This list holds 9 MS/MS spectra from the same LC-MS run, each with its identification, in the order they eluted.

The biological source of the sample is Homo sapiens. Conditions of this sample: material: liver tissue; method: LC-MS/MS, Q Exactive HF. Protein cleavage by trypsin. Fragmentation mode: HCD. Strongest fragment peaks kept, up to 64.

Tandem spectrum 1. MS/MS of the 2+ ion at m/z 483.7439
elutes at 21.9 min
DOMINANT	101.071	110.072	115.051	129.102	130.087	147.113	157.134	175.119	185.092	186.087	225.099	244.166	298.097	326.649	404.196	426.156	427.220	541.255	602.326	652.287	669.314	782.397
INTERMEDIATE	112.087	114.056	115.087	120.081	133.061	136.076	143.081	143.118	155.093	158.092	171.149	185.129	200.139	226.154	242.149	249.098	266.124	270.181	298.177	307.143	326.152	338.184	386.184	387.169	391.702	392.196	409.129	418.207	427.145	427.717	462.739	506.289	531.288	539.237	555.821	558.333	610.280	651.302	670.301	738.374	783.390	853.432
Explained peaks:
147.113,y1 +K
244.166,y2 +P
404.196,y3 +C[Carbamidomethyl]
541.255,y4 +H
669.314,y5 +Q
782.397,y6 +L
391.702,y6++
853.432,y7 +A
427.220,y7++
114.056,b1 +[Acetyl]-A
185.092,b2 +A
298.177,b3 +L
129.102,y1-H2O
130.087,y1-NH3
226.154,y2-H2O
386.184,y3-H2O
387.169,y3-NH3
652.287,y5-NH3
326.649,y5-NH3++
270.181,a3
426.156,int QHC[Carbamidomethyl]
539.237,int LQHC[Carbamidomethyl]
101.071,Imm-Q
110.072,Imm-H
Candidates:
  [Acetyl]-AALQHC[Carbamidomethyl]PK (99%)
Mods: acetylation on the N-terminus and carbamidomethylation on C6

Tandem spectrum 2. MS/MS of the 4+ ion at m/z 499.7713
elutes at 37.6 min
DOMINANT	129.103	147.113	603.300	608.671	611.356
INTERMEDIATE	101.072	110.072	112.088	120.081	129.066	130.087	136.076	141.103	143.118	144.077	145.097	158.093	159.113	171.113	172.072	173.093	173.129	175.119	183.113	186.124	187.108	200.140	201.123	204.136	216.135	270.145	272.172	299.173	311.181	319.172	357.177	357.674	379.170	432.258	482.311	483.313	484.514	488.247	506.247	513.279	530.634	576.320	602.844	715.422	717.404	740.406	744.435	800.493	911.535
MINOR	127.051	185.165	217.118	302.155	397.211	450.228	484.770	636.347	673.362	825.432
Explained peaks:
175.119,y1 +R
911.535,y8
611.356,y11++ +PGR
717.404,y13++ +PD
530.634,y14+++ +R
576.320,y15+++ +H
608.671,y16+++ +P
172.072,b1 +[Carbamyl]-Q
158.093,y1-NH3
602.844,y11-NH3++
379.170,b6-NH3++
144.077,a1
311.181,int PGR
506.247,int HRPD
603.300,int PHRPD
101.072,Imm-Q
110.072,Imm-H
112.088,Imm-R-NH3
Candidates:
  [Carbamyl]-QPHRPDPGRPVGLEQLR via the M+1 peak (90%)
Mods: carbamylation on the N-terminus

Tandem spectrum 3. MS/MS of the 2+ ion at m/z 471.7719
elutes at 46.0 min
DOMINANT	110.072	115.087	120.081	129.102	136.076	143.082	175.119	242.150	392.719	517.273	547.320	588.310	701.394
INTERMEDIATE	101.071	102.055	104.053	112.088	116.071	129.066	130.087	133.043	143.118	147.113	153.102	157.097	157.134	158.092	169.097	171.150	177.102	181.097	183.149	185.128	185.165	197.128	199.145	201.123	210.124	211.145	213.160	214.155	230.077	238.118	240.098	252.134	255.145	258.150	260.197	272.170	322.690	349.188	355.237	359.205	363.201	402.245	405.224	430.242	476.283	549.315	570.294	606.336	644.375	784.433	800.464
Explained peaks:
175.119,y1 +R
272.170,y2 +P
359.205,y3 +S
430.242,y4 +A
517.273,y5 +S
588.310,y6 +A
701.394,y7 +L
800.464,y8 +V
143.082,b1 +[Carbamyl]-V
242.150,b2 +V
355.237,b3 +L
158.092,y1-NH3
255.145,y2-NH3
570.294,y6-H2O
115.087,a1
214.155,a2
157.134,int LA-CO
185.128,int LA
185.165,int VL-CO
213.160,int VL
112.088,Imm-R-NH3
Candidates:
  [Carbamyl]-VVLASASPR (99%)
Mods: carbamylation on the N-terminus

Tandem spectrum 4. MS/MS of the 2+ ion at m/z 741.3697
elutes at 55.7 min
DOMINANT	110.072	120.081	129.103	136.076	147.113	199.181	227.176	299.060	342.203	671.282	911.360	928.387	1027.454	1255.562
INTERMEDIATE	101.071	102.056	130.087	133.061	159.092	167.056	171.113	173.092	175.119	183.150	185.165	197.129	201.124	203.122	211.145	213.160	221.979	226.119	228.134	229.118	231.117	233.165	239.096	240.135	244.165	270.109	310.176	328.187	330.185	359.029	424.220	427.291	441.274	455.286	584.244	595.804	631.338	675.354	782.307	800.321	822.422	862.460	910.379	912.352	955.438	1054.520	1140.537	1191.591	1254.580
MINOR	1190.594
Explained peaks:
147.113,y1 +K
310.176,y2 +Y
424.220,y3 +N
671.282,y5 +SC[Carbamidomethyl]
800.321,y6 +Q[Deamidated]
928.387,y7 +Q
1027.454,y8 +V
1140.537,y9 +L
1255.562,y10 +D
227.176,b2 +LL
342.203,b3 +D
455.286,b4 +L
129.103,y1-H2O
130.087,y1-NH3
910.379,y7-H2O
911.360,y7-NH3
199.181,a2
427.291,a4
185.165,int LV-CO
201.124,int LD-CO
213.160,int LV
228.134,int VQ
229.118,int LD
328.187,int DLV
441.274,int LDLV
101.071,Imm-Q
136.076,Imm-Y
Candidates:
  LLDLVQQ[Deamidated]SC[Carbamidomethyl]NYK (98%)
Mods: deamidation on Q7 and carbamidomethylation on C9

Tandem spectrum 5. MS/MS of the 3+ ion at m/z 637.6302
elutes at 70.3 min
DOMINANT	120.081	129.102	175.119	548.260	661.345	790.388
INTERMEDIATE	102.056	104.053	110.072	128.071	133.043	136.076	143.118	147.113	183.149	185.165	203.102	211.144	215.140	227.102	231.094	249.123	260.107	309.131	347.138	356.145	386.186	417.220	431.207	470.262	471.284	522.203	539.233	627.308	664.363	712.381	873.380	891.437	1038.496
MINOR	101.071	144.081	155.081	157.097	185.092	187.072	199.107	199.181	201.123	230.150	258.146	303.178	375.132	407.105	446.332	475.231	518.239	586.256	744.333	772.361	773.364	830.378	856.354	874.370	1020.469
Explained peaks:
175.119,y1 +R
303.178,y2 +Q
417.220,y3 +N
548.260,y4 +M
661.345,y5 +I
790.388,y6 +E
891.437,y7 +T
1038.496,y8 +F
431.207,b3 +[Carbamyl]-KC[Carbamidomethyl]V
518.239,b4 +S
744.333,b6 +PE
873.380,b7 +E
773.364,y6-NH3
856.354,b7-NH3
157.097,int SP-CO
185.092,int SP
199.107,int PE-CO
227.102,int PE
249.123,int FT
260.107,int C[Carbamidomethyl]V
347.138,int C[Carbamidomethyl]VS
356.145,int PEE
101.071,Imm-Q
102.056,Imm-E
104.053,Imm-M
120.081,Imm-F
133.043,Imm-C(cam)
Candidates:
  [Carbamyl]-KC[Carbamidomethyl]VSPEEFTEIMNQR (99%)
Mods: carbamylation on the N-terminus and carbamidomethylation on C2

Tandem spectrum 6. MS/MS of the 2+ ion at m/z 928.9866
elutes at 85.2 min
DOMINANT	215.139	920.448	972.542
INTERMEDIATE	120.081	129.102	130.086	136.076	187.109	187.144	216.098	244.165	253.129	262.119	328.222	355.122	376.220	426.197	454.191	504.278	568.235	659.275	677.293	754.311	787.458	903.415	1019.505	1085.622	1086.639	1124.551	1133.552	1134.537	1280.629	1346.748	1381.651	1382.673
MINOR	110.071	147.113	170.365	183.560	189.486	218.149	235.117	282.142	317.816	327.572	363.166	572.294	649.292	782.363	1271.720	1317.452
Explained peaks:
147.113,y1 +K
218.149,y2 +A
376.220,y4 +SA
504.278,y5 +Q
787.458,y8 +GLI
972.542,y10 +GQ
1085.622,y11 +L
1271.720,y12 +W
129.102,y1-H2O
130.086,y1-NH3
355.122,b3-NH3
454.191,b4-NH3
568.235,b5-NH3
754.311,b6-NH3
Candidates:
  QQDVNWLGQGLIQSAAK via the M+1 peak (90%)
Mods: none

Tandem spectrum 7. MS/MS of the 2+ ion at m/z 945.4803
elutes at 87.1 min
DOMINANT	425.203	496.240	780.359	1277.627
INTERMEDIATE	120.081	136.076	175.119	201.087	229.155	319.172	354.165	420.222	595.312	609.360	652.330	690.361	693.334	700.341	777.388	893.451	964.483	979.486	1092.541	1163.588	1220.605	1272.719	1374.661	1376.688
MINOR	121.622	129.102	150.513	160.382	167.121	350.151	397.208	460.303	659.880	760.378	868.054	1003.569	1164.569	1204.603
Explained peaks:
175.119,y1 +R
319.172,y3 +GS
420.222,y4 +T
693.334,y6 +C[Carbamidomethyl]L
780.359,y7 +S
893.451,y8 +L
964.483,y9 +A
1092.541,y10 +Q
1163.588,y11 +A
1220.605,y12 +G
1277.627,y13 +G
1376.688,y14 +V
354.165,b3-NH3
425.203,b4-NH3
496.240,b5-NH3
595.312,b6-NH3
652.330,b7-NH3
979.486,b11-NH3
201.087,int EA
Candidates:
  QLEAAVGGAQALSC[Carbamidomethyl]LTGSR via the M+1 peak (85%)
Mods: carbamidomethylation on C14

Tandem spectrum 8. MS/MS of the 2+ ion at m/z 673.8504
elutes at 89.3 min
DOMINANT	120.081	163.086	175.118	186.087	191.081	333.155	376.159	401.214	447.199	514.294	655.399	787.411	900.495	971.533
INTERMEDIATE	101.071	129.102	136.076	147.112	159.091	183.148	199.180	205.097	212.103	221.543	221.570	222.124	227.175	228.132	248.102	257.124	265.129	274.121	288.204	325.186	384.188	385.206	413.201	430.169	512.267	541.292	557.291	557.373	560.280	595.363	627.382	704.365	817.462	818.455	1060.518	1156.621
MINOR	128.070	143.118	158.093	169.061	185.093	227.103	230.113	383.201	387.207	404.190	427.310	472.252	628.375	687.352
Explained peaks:
175.118,y1 +R
401.214,y3 +PE
514.294,y4 +L
627.382,y5 +L
787.411,y6 +C[Carbamidomethyl]
900.495,y7 +I
971.533,y8 +A
1156.621,y10 +GQ
191.081,b1 +[Carbamyl]-F
248.102,b2 +G
376.159,b3 +Q
447.199,b4 +A
560.280,b5 +I
158.093,y1-NH3
383.201,y3-H2O
384.188,y3-NH3
385.206,y6-H2O++
541.292,y9-H2O++
430.169,b4-NH3
163.086,a1
186.087,int GQ
199.180,int LL-CO
227.103,int PE
227.175,int LL
257.124,int GQA
274.121,int IC[Carbamidomethyl]
387.207,int IC[Carbamidomethyl]L
101.071,Imm-Q
120.081,Imm-F
Candidates:
  [Carbamyl]-FGQAIC[Carbamidomethyl]LLPER (99%)
Mods: carbamylation on the N-terminus and carbamidomethylation on C6

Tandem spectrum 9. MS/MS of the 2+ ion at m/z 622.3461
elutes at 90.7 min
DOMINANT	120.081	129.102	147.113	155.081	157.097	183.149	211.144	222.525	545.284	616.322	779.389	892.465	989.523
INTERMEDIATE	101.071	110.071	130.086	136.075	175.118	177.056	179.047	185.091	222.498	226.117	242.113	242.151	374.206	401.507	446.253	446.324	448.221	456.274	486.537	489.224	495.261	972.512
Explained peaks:
175.118,y1 +R
545.284,y4 +PLC[Carbamidomethyl]
616.322,y5 +A
779.389,y6 +Y
892.465,y7 +L
989.523,y8 +P
495.261,y8++
183.149,int IP-CO
211.144,int IP
374.206,int PLY
136.075,Imm-Y
Candidates:
  [Acetyl]-VIPLYAPLC[Carbamidomethyl]R (99%)
Mods: acetylation on the N-terminus and carbamidomethylation on C9